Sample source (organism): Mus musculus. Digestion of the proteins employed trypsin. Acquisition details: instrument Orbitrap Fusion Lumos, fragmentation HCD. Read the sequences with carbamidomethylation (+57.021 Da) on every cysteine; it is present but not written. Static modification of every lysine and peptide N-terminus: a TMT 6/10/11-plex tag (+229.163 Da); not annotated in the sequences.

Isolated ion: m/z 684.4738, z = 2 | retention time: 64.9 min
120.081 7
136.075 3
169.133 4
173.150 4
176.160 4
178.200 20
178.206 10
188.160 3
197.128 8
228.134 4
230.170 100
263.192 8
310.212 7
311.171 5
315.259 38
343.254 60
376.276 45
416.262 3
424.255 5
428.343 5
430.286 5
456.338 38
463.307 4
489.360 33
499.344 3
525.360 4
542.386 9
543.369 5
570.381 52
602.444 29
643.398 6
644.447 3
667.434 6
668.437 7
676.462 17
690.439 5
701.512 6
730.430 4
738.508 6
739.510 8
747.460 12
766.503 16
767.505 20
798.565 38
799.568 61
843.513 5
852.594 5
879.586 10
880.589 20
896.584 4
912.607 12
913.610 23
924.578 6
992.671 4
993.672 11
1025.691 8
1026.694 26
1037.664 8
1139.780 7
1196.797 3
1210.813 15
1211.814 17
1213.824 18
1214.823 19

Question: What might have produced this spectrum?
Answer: ILNPVIIK
Conf.: firm, 99%

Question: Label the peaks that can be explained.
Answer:
PV-CO internal: 169.133
PV internal: 197.128
LN internal: 228.134
cleaved tag: 230.170
PVI internal: 310.212
NPV internal: 311.171
a1: 315.259
b1: 343.254
y1: 376.276
LNPV internal: 424.255
a2: 428.343
b2: 456.338
y2: 489.360
a3: 542.386
b3: 570.381
y3: 602.444
b4: 667.434
y4: 701.512
a5: 738.508
b5: 766.503
y5: 798.565
b6: 879.586
y6: 912.607
b7: 992.671
y7: 1025.691

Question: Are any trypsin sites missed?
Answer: Zero missed sites.

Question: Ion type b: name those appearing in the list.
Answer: b1, b2, b3, b4, b5, b6 and b7.

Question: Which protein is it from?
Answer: Lactosylceramide alpha-2,3-sialyltransferase (St3gal5, O88829), residues 307 to 314.

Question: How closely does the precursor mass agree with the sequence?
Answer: The mass error is +0.9 ppm, as the calculated m/z is 684.4732.